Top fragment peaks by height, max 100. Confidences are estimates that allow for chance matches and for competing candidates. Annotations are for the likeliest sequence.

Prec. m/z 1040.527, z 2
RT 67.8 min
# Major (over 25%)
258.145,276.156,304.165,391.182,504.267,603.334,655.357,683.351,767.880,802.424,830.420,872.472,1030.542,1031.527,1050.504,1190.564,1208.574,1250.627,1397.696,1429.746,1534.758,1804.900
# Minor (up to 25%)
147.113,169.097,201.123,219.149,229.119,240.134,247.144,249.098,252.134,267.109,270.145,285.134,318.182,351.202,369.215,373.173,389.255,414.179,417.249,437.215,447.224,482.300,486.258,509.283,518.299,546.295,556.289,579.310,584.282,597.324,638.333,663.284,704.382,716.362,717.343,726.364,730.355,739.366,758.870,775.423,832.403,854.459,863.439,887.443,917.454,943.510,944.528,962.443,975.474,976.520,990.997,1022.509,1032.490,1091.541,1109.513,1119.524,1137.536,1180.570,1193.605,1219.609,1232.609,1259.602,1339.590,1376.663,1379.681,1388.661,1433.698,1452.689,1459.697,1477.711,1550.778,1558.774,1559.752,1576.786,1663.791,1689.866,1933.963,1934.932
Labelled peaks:
m/z 147.113: y1
m/z 169.097: int AP
m/z 201.123: int TV
m/z 219.149: a2
m/z 229.119: int LD
m/z 240.134: int APA
m/z 247.144: b2
m/z 249.098: int EH-H2O
m/z 252.134: int PAT-H2O
m/z 258.145: y2-H2O
m/z 267.109: int EH
m/z 270.145: int PAT
m/z 276.156: y2
m/z 285.134: int HF
m/z 304.165: b3
m/z 318.182: int FGL
m/z 369.215: int PATV
m/z 373.173: y3-H2O
m/z 389.255: a4
m/z 391.182: y3
m/z 414.179: int EHF
m/z 417.249: b4
m/z 437.215: int GLEH
m/z 447.224: int FGLE
m/z 482.300: int PATVL
m/z 486.258: y4-H2O
m/z 504.267: y4
m/z 518.299: a5
m/z 546.295: b5
m/z 597.324: int PATVLD
m/z 603.334: y5
m/z 655.357: a6
m/z 683.351: b6
m/z 704.382: y6
m/z 730.355: b14-H2O++
m/z 739.366: b14++
m/z 758.870: y14-H2O++
m/z 767.880: y14++
m/z 775.423: y7
m/z 802.424: a7
m/z 830.420: b7
m/z 832.403: y15++
m/z 854.459: y8-H2O
m/z 872.472: y8
m/z 887.443: b8
m/z 917.454: y17++
m/z 943.510: y9
m/z 990.997: y18++
m/z 1022.509: a9
m/z 1030.542: y10
m/z 1031.527: prec-H2O++
m/z 1032.490: b9-H2O
m/z 1050.504: b9
m/z 1119.524: b10-H2O
m/z 1137.536: b10
m/z 1190.564: b11-H2O
m/z 1193.605: y11
m/z 1208.574: b11
m/z 1232.609: y12-H2O
m/z 1250.627: y12
m/z 1376.663: b13
m/z 1379.681: y13-H2O
m/z 1397.696: y13
m/z 1459.697: b14-H2O
m/z 1477.711: b14
m/z 1534.758: y14
m/z 1558.774: b15-H2O
m/z 1576.786: b15
m/z 1663.791: y15
m/z 1689.866: b16
m/z 1804.900: b17
Ranked matches:
#1 VFGLEHFGYSAPATVLDEK (very strong)
PTMs: none
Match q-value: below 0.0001
Neutral mass: 2079.039 Da
Residues whose order the peaks leave open: none

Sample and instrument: The biological material was derived from Maribacter sp. MAR_2009_72. Sample details: strain: MAR_2009_72 (DSM 29384); material: cells; medium: HaHa_100V with 0.3 g/L casamino acids; treatment: galactose; dose: 2 g/L; time: harvest at OD600 0.25. The protease here was trypsin. Instrument and fragmentation method: Q Exactive HF, HCD.